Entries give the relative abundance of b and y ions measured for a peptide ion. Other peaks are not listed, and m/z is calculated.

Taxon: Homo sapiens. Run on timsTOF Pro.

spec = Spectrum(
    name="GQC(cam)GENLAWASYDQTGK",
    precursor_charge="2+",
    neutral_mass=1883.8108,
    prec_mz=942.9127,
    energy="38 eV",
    m_z=[346.1180, 433.2405, 532.1820, 759.3090, 798.3629, 830.3461, 869.4000, 1016.4254, 1055.4792, 1087.4625, 1126.5164, 1239.6005, 1337.5579, 1353.6433],
    h=[100, 56, 11, 40, 60, 46, 33, 46, 46, 12, 52, 49, 57, 33],
    assignment=["b3", "y4", "b5", "b7", "y7", "b8", "y8", "b9", "y9", "b10", "y10", "y11", "b12", "y12"]
)

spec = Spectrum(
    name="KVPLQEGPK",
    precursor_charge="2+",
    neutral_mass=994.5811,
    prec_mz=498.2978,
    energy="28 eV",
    m_z=[301.1870, 430.2296, 558.2882, 671.3723, 768.4250, 867.4935],
    h=[51, 77, 60, 36, 87, 100],
    assignment=["y3", "y4", "y5", "y6", "y7", "y8"]
)

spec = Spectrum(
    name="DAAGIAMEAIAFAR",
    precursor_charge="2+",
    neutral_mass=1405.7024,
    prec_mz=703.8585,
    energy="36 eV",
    m_z=[258.1085, 315.1299, 393.2245, 428.2140, 464.2616, 499.2511, 577.3456, 630.2916, 648.3828, 759.3342, 777.4254, 830.3713, 908.4658, 979.5030, 1092.5870, 1149.6085, 1220.6456],
    h=[44, 100, 36, 37, 31, 12, 45, 12, 22, 30, 33, 37, 12, 14, 27, 20, 14],
    assignment=["b3", "b4", "y3", "b5", "y4", "b6", "y5", "b7", "y6", "b8", "y7", "b9", "y8", "y9", "y10", "y11", "y12"]
)

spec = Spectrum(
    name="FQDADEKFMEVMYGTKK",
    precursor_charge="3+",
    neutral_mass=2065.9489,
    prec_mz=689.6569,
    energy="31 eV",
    m_z=[276.1343, 433.2769, 596.3402, 727.3807, 803.3862, 896.4182, 955.4918, 1233.6006, 1241.5143],
    h=[35, 40, 92, 100, 42, 92, 45, 39, 45],
    assignment=["b2", "y4", "y5", "y6", "y13^2", "y15^2", "y8", "y10", "b10"]
)

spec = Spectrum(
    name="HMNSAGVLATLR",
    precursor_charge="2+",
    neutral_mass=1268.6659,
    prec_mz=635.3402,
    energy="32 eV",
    m_z=[269.1067, 383.1496, 389.2507, 541.2188, 573.3719, 598.2402, 672.4403, 729.4617, 800.4988, 810.3927, 881.4298, 887.5309, 1001.5738, 1095.5615, 1132.6143],
    h=[100, 48, 54, 26, 24, 30, 46, 43, 42, 44, 22, 9, 91, 9, 24],
    assignment=["b2", "b3", "y3", "b5", "y5", "b6", "y6", "y7", "y8", "b8", "b9", "y9", "y10", "b11", "y11"]
)

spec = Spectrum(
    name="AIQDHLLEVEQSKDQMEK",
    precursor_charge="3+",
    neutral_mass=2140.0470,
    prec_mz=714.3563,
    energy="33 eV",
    m_z=[276.1554, 428.2140, 433.2078, 497.2371, 510.2797, 535.2545, 561.7584, 611.2926, 650.2814, 678.3569, 791.4410, 803.9072, 857.4274, 865.4084, 867.9365, 914.9409, 920.4836, 933.4567, 978.9702, 993.4670, 1019.5520, 1122.5095, 1276.6532, 1350.6206],
    h=[28, 41, 35, 36, 61, 15, 39, 74, 7, 28, 51, 31, 42, 43, 41, 37, 28, 36, 100, 18, 28, 18, 18, 37],
    assignment=["y2", "b4", "y7^2", "y8^2", "b9^2", "y4", "y9^2", "y10^2", "y5", "b6", "b7", "b14^2", "y14^2", "y7", "b15^2", "y15^2", "b8", "b16^2", "y16^2", "y8", "b9", "y9", "b11", "y11"]
)

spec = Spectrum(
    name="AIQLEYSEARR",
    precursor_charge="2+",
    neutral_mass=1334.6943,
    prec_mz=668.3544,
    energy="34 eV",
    m_z=[313.1870, 402.2572, 555.3137, 618.3318, 1023.5218, 1264.6644],
    h=[56, 39, 37, 100, 47, 79],
    assignment=["b3", "y3", "b5", "y5", "y8", "y10"]
)

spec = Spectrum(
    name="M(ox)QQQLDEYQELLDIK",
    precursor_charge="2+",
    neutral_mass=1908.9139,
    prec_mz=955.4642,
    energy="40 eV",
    m_z=[276.1013, 375.2238, 404.1598, 488.3079, 532.2184, 601.3920, 645.3025, 730.4345, 760.3294, 858.4931, 889.3720, 1021.5565, 1052.4353, 1150.5990, 1180.4939, 1265.6260, 1309.5365, 1378.7101, 1506.7687, 1535.7046, 1634.8271, 1650.7316],
    h=[100, 61, 71, 89, 31, 26, 33, 30, 10, 86, 39, 53, 32, 40, 50, 50, 22, 26, 11, 11, 39, 23],
    assignment=["b2", "y3", "b3", "y4", "b4", "y5", "b5", "y6", "b6", "y7", "b7", "y8", "b8", "y9", "b9", "y10", "b10", "y11", "y12", "b12", "y13", "b13"]
)

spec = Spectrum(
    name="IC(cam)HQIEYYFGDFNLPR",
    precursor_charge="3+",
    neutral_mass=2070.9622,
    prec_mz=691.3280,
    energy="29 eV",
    m_z=[272.1717, 472.7184, 483.2456, 499.2987, 539.2395, 554.2501, 564.7773, 627.7842, 646.3671, 652.3235, 710.8303, 761.3940, 781.3661, 818.4155, 831.4016, 844.3641, 944.4294, 965.4839, 1107.4928, 1128.5472],
    h=[50, 37, 63, 29, 29, 79, 7, 41, 48, 15, 47, 25, 38, 100, 7, 70, 56, 35, 31, 8],
    assignment=["y2", "b7^2", "y8^2", "y4", "b4", "b8^2", "y9^2", "b9^2", "y5", "b5", "y11^2", "y6", "b6", "y7", "y13^2", "b13^2", "b7", "y8", "b8", "y9"]
)

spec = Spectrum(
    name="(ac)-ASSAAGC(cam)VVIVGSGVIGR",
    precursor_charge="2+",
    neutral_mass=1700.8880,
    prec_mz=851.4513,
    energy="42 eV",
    m_z=[232.1404, 288.1190, 345.2245, 359.1561, 430.1932, 444.2929, 487.2147, 588.3464, 645.3679, 647.2454, 744.4363, 746.3138, 845.3822, 857.5203, 956.5887, 958.4662, 1055.6571, 1057.5347, 1215.6877, 1272.7092, 1343.7463],
    h=[35, 36, 37, 64, 70, 48, 55, 53, 100, 68, 82, 35, 54, 51, 39, 20, 32, 11, 9, 10, 42],
    assignment=["y2", "b3", "y3", "b4", "b5", "y4", "b6", "y6", "y7", "b7", "y8", "b8", "b9", "y9", "y10", "b10", "y11", "b11", "y12", "y13", "y14"]
)

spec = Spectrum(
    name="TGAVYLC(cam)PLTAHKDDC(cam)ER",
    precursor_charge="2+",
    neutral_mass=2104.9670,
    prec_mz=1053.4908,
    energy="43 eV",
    m_z=[492.2453, 694.2461, 765.3600, 1341.6216, 1501.6522, 1614.7363],
    h=[85, 17, 100, 23, 17, 17],
    assignment=["b5", "y5", "b7", "y11", "y12", "y13"]
)

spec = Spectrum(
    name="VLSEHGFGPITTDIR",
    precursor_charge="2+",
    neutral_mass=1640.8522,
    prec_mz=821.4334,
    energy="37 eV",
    m_z=[288.2030, 566.2933, 605.3253, 623.3148, 770.3832, 815.4622, 827.4046, 872.4836, 1354.6638, 1429.7070],
    h=[78, 69, 41, 64, 81, 33, 38, 16, 16, 100],
    assignment=["y2", "b5", "y5", "b6", "b7", "y7", "b8", "y8", "b13", "y13"]
)

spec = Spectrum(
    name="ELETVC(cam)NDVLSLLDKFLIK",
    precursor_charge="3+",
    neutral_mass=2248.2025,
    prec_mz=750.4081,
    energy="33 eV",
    m_z=[243.1339, 372.1765, 473.2242, 520.3494, 538.8394, 572.2926, 595.3813, 648.4443, 702.4291, 759.4505, 763.4713, 839.4658, 865.4375, 876.5553, 889.0001, 939.5239, 961.3931, 989.6394, 1004.0452, 1076.6714, 1189.7555, 1403.8508, 1677.9244],
    h=[37, 6, 27, 32, 54, 6, 78, 16, 12, 19, 20, 100, 57, 16, 37, 47, 14, 6, 27, 27, 60, 16, 12],
    assignment=["b2", "b3", "b4", "y4", "y9^2", "b5", "y10^2", "y5", "y12^2", "y13^2", "y6", "y14^2", "b15^2", "y7", "y15^2", "y16^2", "b8", "y8", "y17^2", "y9", "y10", "y12", "y14"]
)